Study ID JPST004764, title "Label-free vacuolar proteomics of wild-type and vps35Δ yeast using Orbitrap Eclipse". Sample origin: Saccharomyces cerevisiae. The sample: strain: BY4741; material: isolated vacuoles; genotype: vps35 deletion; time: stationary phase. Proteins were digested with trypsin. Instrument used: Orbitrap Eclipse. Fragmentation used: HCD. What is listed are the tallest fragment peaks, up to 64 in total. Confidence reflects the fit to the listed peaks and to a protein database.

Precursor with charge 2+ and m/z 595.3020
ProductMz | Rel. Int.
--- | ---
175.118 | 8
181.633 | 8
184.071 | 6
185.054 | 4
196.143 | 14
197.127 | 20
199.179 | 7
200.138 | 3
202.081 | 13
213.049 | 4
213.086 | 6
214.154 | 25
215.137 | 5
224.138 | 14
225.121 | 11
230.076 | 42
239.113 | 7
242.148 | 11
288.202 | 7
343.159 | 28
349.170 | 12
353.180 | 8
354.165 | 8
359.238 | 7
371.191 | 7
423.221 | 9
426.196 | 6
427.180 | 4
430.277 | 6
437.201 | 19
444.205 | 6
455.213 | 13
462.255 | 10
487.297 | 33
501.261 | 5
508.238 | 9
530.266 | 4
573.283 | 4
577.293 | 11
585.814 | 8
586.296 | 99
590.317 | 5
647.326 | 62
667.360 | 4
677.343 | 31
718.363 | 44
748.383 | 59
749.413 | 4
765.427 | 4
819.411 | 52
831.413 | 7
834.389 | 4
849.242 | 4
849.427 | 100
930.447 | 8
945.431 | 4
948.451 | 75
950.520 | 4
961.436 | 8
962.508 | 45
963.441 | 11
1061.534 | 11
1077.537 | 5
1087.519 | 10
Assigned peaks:
  175.118 y1
  214.154 a2
  224.138 b2-H2O
  225.121 b2-NH3
  242.148 b2
  288.202 y2
  353.180 b3-H2O
  354.165 b3-NH3
  359.238 y3
  371.191 b3
  430.277 y4
  455.213 b4-NH3
  487.297 y5
  586.296 p-H2O^2
  647.326 y6
  718.363 y7
  819.411 y8
  930.447 y9-H2O
  948.451 y9
  1061.534 y10
Sequence: QLETAC(+57.02)GAAIR [almost certain]
Chemical formula: C48H84N16O17S
Monoisotopic mass: 1188.5921 Da
Mass error: -2.2 ppm
Bonds covered: 10 of 10
Organism: Saccharomyces cerevisiae
Order not shown by the fragments: none